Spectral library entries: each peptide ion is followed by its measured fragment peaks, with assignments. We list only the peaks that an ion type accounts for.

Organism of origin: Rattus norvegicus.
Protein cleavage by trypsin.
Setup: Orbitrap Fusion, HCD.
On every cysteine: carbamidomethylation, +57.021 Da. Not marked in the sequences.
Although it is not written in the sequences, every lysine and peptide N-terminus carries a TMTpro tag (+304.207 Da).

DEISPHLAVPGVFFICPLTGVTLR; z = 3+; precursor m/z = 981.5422
120.081 36 imm(F)
155.081 51 PG internal
175.119 65 y1
207.124 87 PH-CO internal
235.119 58 PH internal
254.150 82 VPG internal
305.215 69 cleaved tag
420.241 52 b1
492.259 999 b6 2+
548.801 371 b7 2+
549.284 78 b2
584.320 529 b8 2+
633.854 64 b9 2+
662.368 107 b3
731.389 158 b4-H2O
749.400 328 b4
856.523 84 y8
983.512 54 b6
1016.554 105 y9
1129.640 65 y10
1167.633 35 b8
1266.696 46 b9
1276.703 35 y11
1423.776 45 y12
1676.917 265 y15
Match confidence: secure, 99%